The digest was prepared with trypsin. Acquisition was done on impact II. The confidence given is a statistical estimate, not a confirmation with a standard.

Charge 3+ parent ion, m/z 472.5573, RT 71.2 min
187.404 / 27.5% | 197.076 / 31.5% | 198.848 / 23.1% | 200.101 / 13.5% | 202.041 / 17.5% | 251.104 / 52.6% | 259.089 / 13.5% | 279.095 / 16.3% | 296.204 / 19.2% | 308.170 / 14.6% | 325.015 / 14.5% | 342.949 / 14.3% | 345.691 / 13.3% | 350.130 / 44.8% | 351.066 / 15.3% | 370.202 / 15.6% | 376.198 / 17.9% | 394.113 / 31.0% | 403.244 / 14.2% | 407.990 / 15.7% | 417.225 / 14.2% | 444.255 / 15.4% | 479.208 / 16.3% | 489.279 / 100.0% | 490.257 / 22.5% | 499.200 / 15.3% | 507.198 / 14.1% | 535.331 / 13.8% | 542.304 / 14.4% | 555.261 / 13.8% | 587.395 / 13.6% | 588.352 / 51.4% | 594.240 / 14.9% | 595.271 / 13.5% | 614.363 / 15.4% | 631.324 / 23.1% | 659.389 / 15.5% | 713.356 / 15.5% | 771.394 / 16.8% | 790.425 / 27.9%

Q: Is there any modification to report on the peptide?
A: No.

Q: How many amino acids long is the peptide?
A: Peptide length = 12 residues.

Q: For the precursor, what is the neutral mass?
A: Computed: 1414.650 Da. Method: (m/z − 1.00728) × 3.

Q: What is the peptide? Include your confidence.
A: DYAFEMAVSNIR - firm

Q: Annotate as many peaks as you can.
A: 251.10 [a2+], 279.10 [b2+], 350.13 [b3+], 489.28 [y4+], 588.35 [y5+], 659.39 [y6+], 790.43 [y7+]